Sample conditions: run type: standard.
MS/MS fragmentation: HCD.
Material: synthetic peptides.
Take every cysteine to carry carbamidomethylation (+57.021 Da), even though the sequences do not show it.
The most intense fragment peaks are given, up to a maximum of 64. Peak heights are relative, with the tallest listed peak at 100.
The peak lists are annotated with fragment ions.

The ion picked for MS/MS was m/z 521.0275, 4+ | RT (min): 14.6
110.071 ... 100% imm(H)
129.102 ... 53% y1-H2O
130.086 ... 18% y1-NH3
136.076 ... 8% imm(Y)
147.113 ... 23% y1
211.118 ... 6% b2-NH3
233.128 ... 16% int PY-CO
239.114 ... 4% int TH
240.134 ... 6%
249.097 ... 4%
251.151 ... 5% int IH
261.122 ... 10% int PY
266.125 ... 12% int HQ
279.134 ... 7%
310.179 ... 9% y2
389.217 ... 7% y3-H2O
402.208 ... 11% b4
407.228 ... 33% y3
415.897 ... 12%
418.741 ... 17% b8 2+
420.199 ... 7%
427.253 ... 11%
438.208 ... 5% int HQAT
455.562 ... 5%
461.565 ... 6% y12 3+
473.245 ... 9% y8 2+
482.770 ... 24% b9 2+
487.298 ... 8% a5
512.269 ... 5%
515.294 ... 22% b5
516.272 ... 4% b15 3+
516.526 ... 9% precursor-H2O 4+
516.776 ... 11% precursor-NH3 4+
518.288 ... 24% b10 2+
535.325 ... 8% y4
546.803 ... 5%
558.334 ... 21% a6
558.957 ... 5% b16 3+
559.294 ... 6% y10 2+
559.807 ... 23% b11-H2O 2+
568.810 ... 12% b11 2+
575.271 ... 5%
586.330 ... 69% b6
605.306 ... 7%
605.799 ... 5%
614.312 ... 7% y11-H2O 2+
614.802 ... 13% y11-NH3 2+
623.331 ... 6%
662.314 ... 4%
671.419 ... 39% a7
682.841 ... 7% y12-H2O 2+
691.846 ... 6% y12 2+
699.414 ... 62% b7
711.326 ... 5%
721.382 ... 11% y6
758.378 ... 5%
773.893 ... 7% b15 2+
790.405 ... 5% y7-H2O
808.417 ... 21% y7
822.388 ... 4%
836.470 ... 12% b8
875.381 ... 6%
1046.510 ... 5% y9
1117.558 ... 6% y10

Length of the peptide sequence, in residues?
Its length is 19 residues.

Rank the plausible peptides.
ARSSLAIHQATHSGEKPYK - 99%

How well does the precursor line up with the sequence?
By calculation the m/z is 521.0276, which means an error of -0.2 ppm.

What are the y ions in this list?
y1, y2, y3, y4, y6, y7, y8, y9, y10 and y12.

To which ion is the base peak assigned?
m/z 110.071 is imm(H): the immonium ion of histidine.

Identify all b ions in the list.
b4, b5, b6, b7, b8, b9, b10, b11, b15 and b16.